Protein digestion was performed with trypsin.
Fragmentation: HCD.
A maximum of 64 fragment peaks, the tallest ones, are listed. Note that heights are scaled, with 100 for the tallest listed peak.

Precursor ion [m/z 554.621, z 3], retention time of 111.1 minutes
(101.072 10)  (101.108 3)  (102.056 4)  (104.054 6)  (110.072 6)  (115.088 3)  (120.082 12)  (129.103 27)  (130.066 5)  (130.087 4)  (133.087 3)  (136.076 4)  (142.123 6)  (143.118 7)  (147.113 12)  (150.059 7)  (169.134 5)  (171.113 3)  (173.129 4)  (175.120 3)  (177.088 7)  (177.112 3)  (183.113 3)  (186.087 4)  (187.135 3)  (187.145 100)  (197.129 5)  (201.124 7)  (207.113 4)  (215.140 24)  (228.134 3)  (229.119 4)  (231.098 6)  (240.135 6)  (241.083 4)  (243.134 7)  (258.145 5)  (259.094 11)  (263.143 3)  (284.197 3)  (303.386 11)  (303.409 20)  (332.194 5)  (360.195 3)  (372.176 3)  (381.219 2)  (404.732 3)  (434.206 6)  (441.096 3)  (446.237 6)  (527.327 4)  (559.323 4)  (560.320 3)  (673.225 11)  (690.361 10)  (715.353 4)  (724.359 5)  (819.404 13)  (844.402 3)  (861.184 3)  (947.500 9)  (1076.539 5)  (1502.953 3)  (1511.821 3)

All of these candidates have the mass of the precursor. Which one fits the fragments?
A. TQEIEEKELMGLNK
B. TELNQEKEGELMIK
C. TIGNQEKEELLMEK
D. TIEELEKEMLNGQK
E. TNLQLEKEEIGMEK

It's D: TIEELEKEMLNGQK. Matches among the b and y ions: 1 for A, 2 for B, 4 for C, 11 for D and 1 for E.

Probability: 0.99
Fragment matches: 101.07 imm Q; 101.11 imm K; 102.06 imm E; 104.05 imm M; 129.10 y1-H2O; 130.09 y1-NH3; 147.11 y1; 186.09 GQ internal; 187.15 a2; 197.13 b2-H2O; 215.14 b2; 228.13 LN internal; 231.10 EE-CO internal; 241.08 EE-H2O internal; 243.13 IE internal; 258.15 y2-NH3; 259.09 EE internal; 332.19 y3; 372.18 IEE internal; 446.24 y4; 559.32 y5; 690.36 y6; 715.35 b6; 724.36 y12++; 819.40 y7; 947.50 y8; 1076.54 y9